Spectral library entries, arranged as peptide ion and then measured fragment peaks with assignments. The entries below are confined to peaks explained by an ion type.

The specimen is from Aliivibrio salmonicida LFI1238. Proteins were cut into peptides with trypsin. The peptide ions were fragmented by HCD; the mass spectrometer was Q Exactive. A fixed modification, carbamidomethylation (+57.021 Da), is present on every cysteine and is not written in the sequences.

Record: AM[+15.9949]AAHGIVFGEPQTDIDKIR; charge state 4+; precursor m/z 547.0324
175.119 23% (y1)
219.079 12% (b2)
226.118 44% (b3-64)
416.297 37% (y3)
485.769 14% (y8-18^2)
486.262 15% (y8-17^2)
491.234 11% (b6-64)
531.324 23% (y4)
534.295 17% (y9-18^2)
543.301 100% (y9^2)
555.235 16% (b6)
598.815 13% (y10-18^2)
604.318 13% (b7-64)
640.322 11% (a7)
644.408 26% (y5)
668.317 25% (b7)
759.436 23% (y6)
767.386 21% (b8)
860.482 51% (y7)
988.542 12% (y8)
1085.593 29% (y9)
Probability: 0.99

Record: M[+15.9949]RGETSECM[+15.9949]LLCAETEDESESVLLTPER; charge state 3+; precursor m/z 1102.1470
231.097 4% (int ET)
232.075 8% (int CA)
245.077 6% (int ED)
274.122 4% (int LC)
308.073 4% (int CM[+15.9949])
346.124 5% (int TED)
361.117 15% (int CAE)
384.187 11% (y3-17)
401.214 97% (y3)
421.157 4% (int CM[+15.9949]L)
462.165 3% (int CAET)
475.167 4% (int ETED)
484.183 7% (b8^2)
485.233 4% (y4-17)
490.208 8% (b4)
502.262 100% (y4)
548.696 4% (b9-18^2)
557.702 17% (b9^2)
591.254 10% (b5)
605.239 4% (b10-18^2)
614.244 12% (b10^2)
615.346 38% (y5)
670.785 4% (b11^2)
678.287 6% (b6)
728.429 51% (y6)
743.332 6% (b7-64)
807.329 16% (b7)
827.497 14% (y7)
914.530 26% (y8)
967.359 7% (b8)
1043.573 14% (y9)
1050.397 6% (b9-64)
1114.395 11% (b9)
1130.605 26% (y10)
1163.481 6% (b10-64)
1199.483 6% (a10)
1227.481 14% (b10)
1241.635 4% (y11-18)
1259.650 13% (y11)
1276.566 14% (b11-64)
1312.572 4% (a11)
1340.564 27% (b11)
1374.674 24% (y12)
1436.594 4% (b12-64)
1500.593 6% (b12)
1503.723 12% (y13)
1571.631 6% (b13)
1604.764 18% (y14)
1700.671 6% (b14)
1715.797 4% (y15-18)
1716.801 5% (y15-18 iso1)
1733.808 9% (y15)
1804.848 9% (y16)
1964.870 8% (y17)
Probability: 0.99